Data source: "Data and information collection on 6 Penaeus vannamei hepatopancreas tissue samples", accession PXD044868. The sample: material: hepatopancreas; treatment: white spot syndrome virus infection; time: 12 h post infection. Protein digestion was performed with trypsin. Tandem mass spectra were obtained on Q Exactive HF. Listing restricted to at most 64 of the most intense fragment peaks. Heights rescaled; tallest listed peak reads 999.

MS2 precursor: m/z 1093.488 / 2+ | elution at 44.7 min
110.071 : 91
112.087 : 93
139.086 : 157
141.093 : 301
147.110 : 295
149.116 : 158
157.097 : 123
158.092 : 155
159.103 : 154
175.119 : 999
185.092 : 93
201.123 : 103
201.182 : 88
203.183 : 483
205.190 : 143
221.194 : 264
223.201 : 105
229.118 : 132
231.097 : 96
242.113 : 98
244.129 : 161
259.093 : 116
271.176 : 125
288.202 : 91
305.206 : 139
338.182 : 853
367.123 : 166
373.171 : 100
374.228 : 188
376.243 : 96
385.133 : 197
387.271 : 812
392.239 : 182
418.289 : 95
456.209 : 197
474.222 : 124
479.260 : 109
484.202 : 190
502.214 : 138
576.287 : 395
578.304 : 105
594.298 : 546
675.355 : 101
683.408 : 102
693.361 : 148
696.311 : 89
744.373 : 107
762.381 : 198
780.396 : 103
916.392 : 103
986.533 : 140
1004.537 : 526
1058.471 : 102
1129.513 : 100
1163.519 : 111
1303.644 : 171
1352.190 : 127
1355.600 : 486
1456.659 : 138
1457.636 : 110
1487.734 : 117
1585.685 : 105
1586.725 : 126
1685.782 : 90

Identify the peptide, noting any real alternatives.
EESGVVETPEAAAGYWGDYR
Est. probability: 99%

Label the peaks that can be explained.
m/z 175.119: y1
m/z 338.182: y2
m/z 1355.600: y12
m/z 385.133: b4-H2O
m/z 484.202: b5-H2O
m/z 244.129: internal-SGV
m/z 158.092: y1-NH3
m/z 502.214: b5
m/z 1456.659: y13
m/z 474.222: a5
m/z 259.093: b2
m/z 1585.685: y14
m/z 916.392: y7
m/z 1058.471: y9
m/z 1129.513: y10
m/z 373.171: internal-ESGV
m/z 231.097: a2
m/z 112.087: R-NH3 immonium
m/z 696.311: y5

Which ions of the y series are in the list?
y1, y2, y5, y7, y9, y10, y12, y13 and y14.

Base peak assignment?
Ion: y1. m/z: 175.119. Corresponds to the last residue (R), charge 1+.

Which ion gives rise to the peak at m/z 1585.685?
The peak at m/z 1585.685 belongs to y14, i.e. the last 14 residues (ETPEAAAGYWGDYR), charge 1+.